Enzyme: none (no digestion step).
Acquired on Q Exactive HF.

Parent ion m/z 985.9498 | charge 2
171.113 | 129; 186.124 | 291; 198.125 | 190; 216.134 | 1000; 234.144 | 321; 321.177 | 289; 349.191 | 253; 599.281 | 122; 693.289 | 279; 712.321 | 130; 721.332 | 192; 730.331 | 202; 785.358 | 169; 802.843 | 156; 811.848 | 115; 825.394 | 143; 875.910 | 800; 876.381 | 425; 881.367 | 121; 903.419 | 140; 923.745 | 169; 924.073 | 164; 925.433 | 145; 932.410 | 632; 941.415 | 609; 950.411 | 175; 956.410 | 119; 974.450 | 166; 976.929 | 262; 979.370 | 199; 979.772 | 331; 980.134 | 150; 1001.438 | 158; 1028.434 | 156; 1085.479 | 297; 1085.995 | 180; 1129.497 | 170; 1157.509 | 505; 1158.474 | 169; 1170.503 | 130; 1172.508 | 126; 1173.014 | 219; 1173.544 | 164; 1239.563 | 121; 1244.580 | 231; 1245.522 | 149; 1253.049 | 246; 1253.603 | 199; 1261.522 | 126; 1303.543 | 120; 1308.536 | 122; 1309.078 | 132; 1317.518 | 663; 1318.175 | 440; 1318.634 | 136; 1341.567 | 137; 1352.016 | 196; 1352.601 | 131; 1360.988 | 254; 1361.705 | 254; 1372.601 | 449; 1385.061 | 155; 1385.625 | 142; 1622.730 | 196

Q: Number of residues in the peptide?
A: Residues: 17.

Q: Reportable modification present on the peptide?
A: Negative.

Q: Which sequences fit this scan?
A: SYNRGDSTFESKSYKMA
Match confidence: confident, 99%

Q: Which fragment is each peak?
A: 349.191 -> y3 | 599.281 -> y5 | 693.289 -> b6 | 881.367 -> b8 | 1028.434 -> b9 | 1372.601 -> b12 | 730.331 -> b13++ | 811.848 -> b14++ | 875.910 -> b15++ | 941.415 -> b16++ | 925.433 -> y8-H2O | 1173.544 -> y10-H2O | 802.843 -> b14-H2O++ | 932.410 -> b16-H2O++ | 976.929 -> p-H2O++

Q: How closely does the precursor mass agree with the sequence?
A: From the calculated m/z, 985.9493, an error of +0.5 ppm follows.

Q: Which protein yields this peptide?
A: Fibrinogen alpha chain (FGA, P02671), residues 588 to 604.